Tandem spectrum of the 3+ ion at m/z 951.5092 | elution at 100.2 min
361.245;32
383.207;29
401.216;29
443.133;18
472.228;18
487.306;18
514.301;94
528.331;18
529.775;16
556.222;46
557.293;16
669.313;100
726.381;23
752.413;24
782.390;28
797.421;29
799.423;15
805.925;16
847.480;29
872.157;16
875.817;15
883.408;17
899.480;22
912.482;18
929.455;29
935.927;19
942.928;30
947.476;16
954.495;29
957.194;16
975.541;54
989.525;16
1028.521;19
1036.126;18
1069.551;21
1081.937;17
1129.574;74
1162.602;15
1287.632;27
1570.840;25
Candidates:
1. LTWLPDTNELVNLTLTEFDYLITK: probable
Calculated monoisotopic mass: 2851.4895 Da; Precursor mass error: +5.7 ppm; Share of listed intensity explained: 33%; Bonds covered: 9 of 23; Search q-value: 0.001; Measured neutral mass: 2851.506 Da
Ion assignments:
| m/z | ion |
|---|---|
| 361.25 | y3 |
| 383.21 | b3-H2O |
| 401.22 | b3 |
| 514.30 | b4 |
| 726.38 | b6 |
| 752.41 | y6 |
| 899.48 | y7 |
| 1028.52 | y8 |
| 1129.57 | y9 |
| 1570.84 | y13 |

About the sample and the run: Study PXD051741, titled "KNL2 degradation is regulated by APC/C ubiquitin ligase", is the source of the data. The sample is from Arabidopsis thaliana. Sample conditions: extract: IgG bead affinity purification, in-gel tryptic digest. Enzyme used for proteolysis: trypsin. The experiment used maXis as its mass spectrometer.